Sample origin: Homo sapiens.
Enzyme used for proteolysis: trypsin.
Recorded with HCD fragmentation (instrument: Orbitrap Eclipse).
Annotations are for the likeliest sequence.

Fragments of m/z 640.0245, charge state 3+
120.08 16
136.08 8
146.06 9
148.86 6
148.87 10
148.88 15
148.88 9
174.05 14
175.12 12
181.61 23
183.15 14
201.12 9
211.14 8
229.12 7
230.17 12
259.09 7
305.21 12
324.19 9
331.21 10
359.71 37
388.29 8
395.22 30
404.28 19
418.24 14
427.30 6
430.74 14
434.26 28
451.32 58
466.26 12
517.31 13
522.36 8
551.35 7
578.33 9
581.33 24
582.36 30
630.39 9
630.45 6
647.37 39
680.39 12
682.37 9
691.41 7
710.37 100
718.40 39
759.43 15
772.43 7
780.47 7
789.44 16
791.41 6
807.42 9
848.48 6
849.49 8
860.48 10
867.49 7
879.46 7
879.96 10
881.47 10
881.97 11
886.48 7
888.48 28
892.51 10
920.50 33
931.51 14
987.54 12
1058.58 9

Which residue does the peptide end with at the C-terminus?
Arginine, symbol R.

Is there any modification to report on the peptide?
Reportable modification: yes; a TMTpro tag on the N-terminus.

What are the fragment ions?
  175.12 y1+
  331.21 y3+
  418.24 y4+
  517.31 y5+
  630.39 y6+
  759.43 y7+
  888.48 y8+
  987.54 y9+
  1058.58 y10+
  404.28 b1+
  647.37 b4+
  718.40 b5+
  789.44 b6+
  860.48 b7+
  931.51 b8+
  305.21 whole tag

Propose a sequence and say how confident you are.
[TMTpro]-VGGEAAAAVEELVSGVR (99%)